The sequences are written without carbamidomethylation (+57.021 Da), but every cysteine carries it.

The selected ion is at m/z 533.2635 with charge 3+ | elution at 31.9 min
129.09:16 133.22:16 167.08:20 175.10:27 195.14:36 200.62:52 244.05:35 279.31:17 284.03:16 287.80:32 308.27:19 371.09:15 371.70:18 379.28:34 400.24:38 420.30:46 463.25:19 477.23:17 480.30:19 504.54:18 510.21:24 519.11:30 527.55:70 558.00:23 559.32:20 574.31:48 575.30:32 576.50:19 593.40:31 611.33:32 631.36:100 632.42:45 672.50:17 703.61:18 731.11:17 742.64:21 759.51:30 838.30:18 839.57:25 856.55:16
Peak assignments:
175.10 y1 +R
477.23 y4 +SQS
574.31 y5 +P
287.80 y5++
631.36 y6 +G
759.51 y7 +Q
195.14 b2 +GH
308.27 b3 +L
379.28 b4 +A
510.21 b5 +M
611.33 b6 +T
839.57 b8 +ID
420.30 b8++
703.61 b14-H2O++
167.08 a2
527.55 prec-H2O+++
632.42 y6 13C
Leading candidate: GHLAMTIDQGPSQSR
Confidence: almost certain
Modified residues: none | Bond coverage: 10 of 14 | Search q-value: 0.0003 | Stretches of unproven order: G1-H2, I7-D8, S12-S14

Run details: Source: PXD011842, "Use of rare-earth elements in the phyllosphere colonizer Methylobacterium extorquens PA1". The sample was prepared from Methylorubrum extorquens PA1. Recorded for this sample: strain: PA1; material: bacterial cells. The digestion used trypsin. MS2 spectra: HCD, acquired on Orbitrap Fusion. Low-resolution MS/MS; allow 0.5 m/z on fragment masses.